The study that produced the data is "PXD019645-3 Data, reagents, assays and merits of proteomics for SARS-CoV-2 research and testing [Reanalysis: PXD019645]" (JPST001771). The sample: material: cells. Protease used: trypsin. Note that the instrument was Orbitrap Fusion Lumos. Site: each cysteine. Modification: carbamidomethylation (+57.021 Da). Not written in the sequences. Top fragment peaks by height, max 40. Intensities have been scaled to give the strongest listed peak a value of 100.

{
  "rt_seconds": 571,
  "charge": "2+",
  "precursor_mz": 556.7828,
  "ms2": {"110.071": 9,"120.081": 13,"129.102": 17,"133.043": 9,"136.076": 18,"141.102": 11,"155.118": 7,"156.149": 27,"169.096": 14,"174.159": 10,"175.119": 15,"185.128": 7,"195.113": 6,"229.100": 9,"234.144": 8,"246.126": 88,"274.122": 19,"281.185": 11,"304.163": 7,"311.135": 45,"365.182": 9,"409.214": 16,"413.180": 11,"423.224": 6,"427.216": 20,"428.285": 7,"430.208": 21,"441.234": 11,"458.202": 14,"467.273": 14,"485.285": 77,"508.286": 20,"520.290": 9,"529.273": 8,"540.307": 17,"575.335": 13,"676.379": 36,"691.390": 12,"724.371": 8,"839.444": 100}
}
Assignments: [(175.119, "y1 +R"), (575.335, "y5"), (676.379, "y6 +T"), (839.444, "y7 +Y"), (274.122, "b2 +CI"), (133.043, "a1"), (246.126, "a2"), (136.076, "imm(Y)")]
ID: CIYTAVMVR
Conf.: almost certain
Runners-up: none close
Mods: only the fixed ones
Calculated mass: 1111.5518 Da
Error: -0.7 ppm
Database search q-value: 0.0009
Neutral mass: 1111.551 Da
Residues the ladder does not order: C1-I2, A5-V8